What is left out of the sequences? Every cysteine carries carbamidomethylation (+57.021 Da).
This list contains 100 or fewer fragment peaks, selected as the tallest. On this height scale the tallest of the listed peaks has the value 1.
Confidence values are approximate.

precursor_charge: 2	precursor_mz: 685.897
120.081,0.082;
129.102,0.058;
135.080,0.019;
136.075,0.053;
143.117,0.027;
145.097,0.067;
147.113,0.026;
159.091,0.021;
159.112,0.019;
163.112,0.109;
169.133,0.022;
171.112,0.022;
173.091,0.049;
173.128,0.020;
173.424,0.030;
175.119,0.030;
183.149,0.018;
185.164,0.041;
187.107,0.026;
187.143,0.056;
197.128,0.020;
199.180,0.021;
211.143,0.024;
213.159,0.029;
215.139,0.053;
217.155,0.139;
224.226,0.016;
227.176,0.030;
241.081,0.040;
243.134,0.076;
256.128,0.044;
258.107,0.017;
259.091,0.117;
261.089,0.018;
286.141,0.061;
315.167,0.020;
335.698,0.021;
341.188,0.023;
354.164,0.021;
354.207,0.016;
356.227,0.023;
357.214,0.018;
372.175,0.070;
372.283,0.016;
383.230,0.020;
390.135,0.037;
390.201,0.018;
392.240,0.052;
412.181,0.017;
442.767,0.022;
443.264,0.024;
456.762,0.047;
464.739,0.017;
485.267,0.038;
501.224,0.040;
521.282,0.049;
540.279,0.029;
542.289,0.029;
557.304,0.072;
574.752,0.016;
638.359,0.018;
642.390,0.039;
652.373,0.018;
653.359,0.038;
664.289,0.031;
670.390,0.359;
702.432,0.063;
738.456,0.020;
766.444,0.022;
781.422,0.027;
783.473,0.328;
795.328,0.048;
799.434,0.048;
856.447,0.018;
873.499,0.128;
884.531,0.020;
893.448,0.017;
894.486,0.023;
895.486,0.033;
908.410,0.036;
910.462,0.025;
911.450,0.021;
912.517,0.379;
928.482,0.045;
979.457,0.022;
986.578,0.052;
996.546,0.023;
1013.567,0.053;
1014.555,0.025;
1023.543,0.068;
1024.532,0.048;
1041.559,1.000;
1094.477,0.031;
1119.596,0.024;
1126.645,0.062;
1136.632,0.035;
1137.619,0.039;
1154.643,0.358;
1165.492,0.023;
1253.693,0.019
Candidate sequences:
  KGGISNILEELVV [99%]
Formula: C61H107N15O20 | Theoretical neutral mass: 1369.7817 Da | Intensity explained: 66% | Bonds covered: 8 of 12 | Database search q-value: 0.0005 | Protein: T-complex protein 1 subunit delta (CCT4, P50991) | Residues: 497-509 | Termini: one end was not made by the enzyme | Stretches of unproven order: K1-I4
Identified fragments:
217.155: y2
356.227: b4
443.264: b5
557.304: b6
670.390: b7
335.698: b7^2
783.473: b8
392.240: b8^2
912.517: b9
456.762: b9^2
1041.559: b10
521.282: b10^2
1154.643: b11
540.279: b6-NH3
652.373: b7-H2O
653.359: b7-NH3
766.444: b8-NH3
895.486: b9-NH3
1023.543: b10-H2O
1024.532: b10-NH3
1136.632: b11-H2O
1137.619: b11-NH3
642.390: a7
1013.567: a10
1126.645: a11
143.117: internal GI-CO
171.112: internal GI
185.164: internal LV-CO
199.180: internal IL-CO
213.159: internal LV
215.139: internal LE-CO
227.176: internal IL
241.081: internal EE-H2O
243.134: internal LE
259.091: internal EE
315.167: internal ISN
354.164: internal LEE-H2O
372.175: internal LEE

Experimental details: The sample under study is from Homo sapiens. Sample details: strain: HEK293T; material: cells; genotype: 3x-FLAG-viperin overexpression; treatment: anti-FLAG pull-down; extract: anti-FLAG immunoprecipitation. Digestion protease: trypsin. Data were collected with HCD fragmentation on Orbitrap Fusion.